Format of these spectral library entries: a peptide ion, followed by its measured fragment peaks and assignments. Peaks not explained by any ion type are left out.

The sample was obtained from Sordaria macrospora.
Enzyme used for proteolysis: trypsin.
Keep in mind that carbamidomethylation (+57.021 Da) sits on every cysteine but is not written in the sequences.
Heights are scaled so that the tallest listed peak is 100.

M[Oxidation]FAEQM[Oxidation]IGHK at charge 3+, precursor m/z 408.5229
341.193=100 <y3>; 86.096=75 <Imm-L/I>; 454.278=61 <y4>; 195.088=58 <internal GH>; 120.081=57 <Imm-F>; 129.102=50 <y1-H2O>;
110.071=50 <Imm-H>; 267.116=45 <a2>; 559.252=40 <b5-CH4SO>; 147.113=39 <y1>; 712.344=27 <y6-NH3>; 284.172=25 <y2>;
130.086=23 <y1-NH3>; 420.704=23 <y7-H2O++>; 431.191=21 <b4-CH4SO>; 537.316=21 <y5-CH4SO>; 295.109=21 <b2>; 729.365=21 <y6>;
101.071=20 <Imm-Q>; 387.191=19 <precursor-CH4SO+++>; 173.092=19 <internal AE-CO>; 601.311=18 <y5>; 366.148=16 <b3>; 191.118=16 <internal FA-CO>;
323.184=16 <y3-H2O>; 266.162=16 <y2-H2O>; 302.150=15 <b3-CH4SO>; 102.056=14 <Imm-E>; 201.085=13 <internal AE>; 495.191=13 <b4>;
308.172=13 <internal IGH>; 465.228=13 <y8++>; 623.250=11 <b5>; 436.266=10 <y4-H2O>; 219.112=9 <internal FA>; 433.231=9 <y8-CH4SO++>;
858.412=9 <y7>; 167.093=9 <internal GH-CO>
Match confidence: 99%

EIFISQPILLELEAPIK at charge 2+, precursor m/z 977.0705
1235.762=100 <y11>; 243.134=48 <b2>; 390.202=44 <b3>; 1451.859=31 <y13 isotope>; 1450.856=29 <y13>; 233.165=24 <internal IF-CO>;
215.139=23 <a2>; 372.192=18 <b3-H2O>; 261.160=15 <internal IF>; 799.453=12 <y7>; 428.288=12 <y4>; 357.251=11 <y3>;
670.414=8 <y6>; 1364.815=8 <y12 isotope>; 1025.615=7 <y9>; 572.310=7 <b5-H2O>; 503.288=7 <b4>; 1363.812=7 <y12>;
912.547=7 <y8>; 566.354=7 <internal PILLE>; 324.229=6 <internal PIL>; 225.123=5 <b2-H2O>; 557.327=5 <y5>; 183.149=5 <internal PI-CO>;
211.144=4 <internal PI>; 348.192=4 <internal FIS>; 679.439=4 <internal PILLEL>; 437.314=4 <internal PILL>; 475.292=4 <a4>; 485.274=4 <b4-H2O>;
216.098=3 <internal SQ>; 1433.833=3 <y13-NH3>; 1346.785=3 <y12-NH3>; 590.316=3 <b5>; 201.124=3 <internal IS>; 673.910=2 <y12-NH3++>
Match confidence: 99%

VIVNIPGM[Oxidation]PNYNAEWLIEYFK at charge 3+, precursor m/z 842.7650
213.160=100 <b2>; 185.165=90 <a2>; 302.116=83 <internal PGM[Oxidation]>; 426.272=74 <b4>; 998.526=74 <y7>; 586.289=64 <y4>;
1127.563=58 <y8>; 327.203=57 <internal IVN>; 539.356=56 <b5>; 214.118=54 <internal VN>; 1312.637=52 <y10>; 812.445=52 <y6>;
457.243=40 <y3>; 699.376=40 <y5>; 1198.599=32 <y9>; 294.181=30 <y2>; 840.466=25 <b8>; 212.103=24 <internal PN>;
1686.799=21 <y13>; 513.212=20 <internal PGM[Oxidation]PN>; 676.271=19 <internal PGM[Oxidation]PNY>; 200.139=14 <internal NI-CO>; 440.287=12 <internal IVNI>; 568.274=11 <y4-H2O>;
375.165=11 <internal PNY>; 1475.710=11 <y11>; 312.227=11 <b3>; 522.327=8 <b5-NH3>; 228.134=6 <internal NI>; 278.114=5 <internal NY>;
211.144=5 <internal IP>; 183.150=4 <internal IP-CO>
Match confidence: 99%

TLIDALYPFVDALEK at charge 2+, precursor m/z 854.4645
918.493=100 <y8>; 187.144=62 <a2>; 1081.556=58 <y9>; 215.139=57 <b2>; 300.155=29 <internal IDA>; 496.277=27 <b5-H2O>;
514.286=21 <b5>; 575.305=20 <y5>; 1195.649=16 <y10 isotope>; 1194.646=14 <y10>; 460.283=14 <y4>; 530.263=12 <internal PFVDA>;
643.346=11 <internal PFVDAL>; 459.222=10 <internal PFVD>; 344.194=10 <internal PFV>; 609.361=8 <b6-H2O>; 413.240=8 <internal LIDA>; 443.250=7 <b4>;
674.375=7 <y6>; 229.118=7 <internal ID>; 1380.718=7 <y12>; 486.291=7 <a5>; 821.427=6 <y7>; 328.222=5 <b3>;
627.366=5 <b6>; 463.216=5 <internal DALY>; 245.128=4 <internal PF>; 425.238=4 <b4-H2O>; 136.075=4 <Imm-Y>; 389.238=4 <y3>;
1064.535=4 <y9-NH3>; 1265.666=4 <y11>; 342.201=3 <internal LID>; 185.128=3 <internal AL>; 217.133=3 <internal PF-CO>; 901.479=3 <y8-NH3>;
187.071=2 <internal DA>; 276.155=2 <y2>
Match confidence: 99%